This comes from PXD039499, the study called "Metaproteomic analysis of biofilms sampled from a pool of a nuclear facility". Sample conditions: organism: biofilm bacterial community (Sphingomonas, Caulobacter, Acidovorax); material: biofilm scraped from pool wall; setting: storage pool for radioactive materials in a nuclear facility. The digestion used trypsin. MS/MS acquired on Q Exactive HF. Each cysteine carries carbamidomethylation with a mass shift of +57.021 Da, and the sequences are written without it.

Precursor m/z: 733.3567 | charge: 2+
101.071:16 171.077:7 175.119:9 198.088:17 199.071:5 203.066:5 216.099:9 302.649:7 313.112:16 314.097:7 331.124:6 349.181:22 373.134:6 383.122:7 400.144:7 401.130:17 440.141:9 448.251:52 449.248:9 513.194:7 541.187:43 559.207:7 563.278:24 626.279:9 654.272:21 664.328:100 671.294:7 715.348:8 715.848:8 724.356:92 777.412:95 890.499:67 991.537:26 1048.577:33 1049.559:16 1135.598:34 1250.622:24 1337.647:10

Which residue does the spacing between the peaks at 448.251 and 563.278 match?
The spacing of 115.027 matches aspartate (D), whose residue mass is 115.027.

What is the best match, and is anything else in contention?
{"QSDSGTLITDVSSR": "99%"}

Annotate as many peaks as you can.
[(664.328, "y6"), (777.412, "y7"), (724.356, "prec-H2O 2+"), (890.499, "y8"), (448.251, "y4"), (1135.598, "y11"), (1048.577, "y10"), (991.537, "y9"), (1250.622, "y12"), (563.278, "y5"), (349.181, "y3"), (198.088, "b2-H2O"), (401.130, "b4-NH3"), (101.071, "a1"), (313.112, "b3-H2O"), (1337.647, "y13"), (216.099, "b2"), (175.119, "y1"), (559.207, "b6-NH3"), (314.097, "b3-NH3"), (400.144, "b4-H2O"), (671.294, "b7-H2O"), (331.124, "b3"), (199.071, "b2-NH3"), (203.066, "int SD")]

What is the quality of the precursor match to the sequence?
By calculation the m/z is 733.3601, which means an error of -4.6 ppm.